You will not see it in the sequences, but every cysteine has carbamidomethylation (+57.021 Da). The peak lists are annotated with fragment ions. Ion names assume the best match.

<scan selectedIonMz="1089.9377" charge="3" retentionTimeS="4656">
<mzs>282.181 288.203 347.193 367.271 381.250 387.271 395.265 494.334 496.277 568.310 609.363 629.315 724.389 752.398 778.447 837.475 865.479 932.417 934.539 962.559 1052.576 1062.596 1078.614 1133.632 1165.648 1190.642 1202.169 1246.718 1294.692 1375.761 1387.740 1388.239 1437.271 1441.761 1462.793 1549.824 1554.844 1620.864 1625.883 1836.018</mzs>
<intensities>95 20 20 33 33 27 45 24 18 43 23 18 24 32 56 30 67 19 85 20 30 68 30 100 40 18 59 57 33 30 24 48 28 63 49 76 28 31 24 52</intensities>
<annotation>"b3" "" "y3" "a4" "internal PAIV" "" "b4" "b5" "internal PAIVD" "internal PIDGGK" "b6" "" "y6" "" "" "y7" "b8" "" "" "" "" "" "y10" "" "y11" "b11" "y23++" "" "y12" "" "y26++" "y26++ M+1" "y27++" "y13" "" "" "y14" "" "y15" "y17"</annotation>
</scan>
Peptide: IPAIVDQQPIDGGKPIAIFESGAILTYLAEK [99%]
Molecular formula: C151H243N35O45; Theoretical neutral mass: 3266.7802 Da; Explained intensity: 56%; Cleavages seen: 16 of 30; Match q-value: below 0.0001
Further peaks fit a co-eluting peptide: LDLDTASSELAQGVYEVVLR (2+, m/z 1089.57): 288.203 = y2, 387.271 = y3, 629.315 = b6, 778.447 = y6, 932.417 = b9, 934.539 = y8, 1062.596 = y9, 1133.632 = y10, 1246.718 = y11, 1375.761 = y12, 1462.793 = y13, 1549.824 = y14, 1620.864 = y15

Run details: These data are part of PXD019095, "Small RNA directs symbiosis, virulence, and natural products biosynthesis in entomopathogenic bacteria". Organism(s): Photorhabdus laumondii. Cell pellets lysed in deoxycholate buffer, reduced with TCEP, alkylated with chloroacetamide, trypsin digested, desalted on C18 spin columns; nanoLC C18 30 min gradient on Q Exactive Plus, label-free quantification. Cleaved with trypsin.